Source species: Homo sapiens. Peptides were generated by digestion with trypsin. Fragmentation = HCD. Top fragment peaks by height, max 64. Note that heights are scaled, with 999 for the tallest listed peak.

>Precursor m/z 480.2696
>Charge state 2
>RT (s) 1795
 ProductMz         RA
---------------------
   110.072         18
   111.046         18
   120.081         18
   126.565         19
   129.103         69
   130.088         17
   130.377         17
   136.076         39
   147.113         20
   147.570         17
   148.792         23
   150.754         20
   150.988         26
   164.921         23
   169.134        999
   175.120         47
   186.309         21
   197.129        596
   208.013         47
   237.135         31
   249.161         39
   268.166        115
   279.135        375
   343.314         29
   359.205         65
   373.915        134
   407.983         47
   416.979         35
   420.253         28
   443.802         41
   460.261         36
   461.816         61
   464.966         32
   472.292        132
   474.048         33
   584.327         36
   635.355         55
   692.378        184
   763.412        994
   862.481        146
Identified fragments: [(175.120, "y1"), (359.205, "y3"), (472.292, "y4"), (635.355, "y5"), (692.378, "y6"), (763.412, "y7"), (862.481, "y8"), (197.129, "b2"), (268.166, "b3"), (169.134, "a2"), (136.076, "imm(Y)")]
Top hit: PVAGYLSPR (confidence 0.99)
PTMs: none
Chemical formula: C44H70N12O12
Calculated mass: 958.5236 Da
Mass error: +1.1 ppm
Explained intensity: 72%
Bond coverage: 7 of 8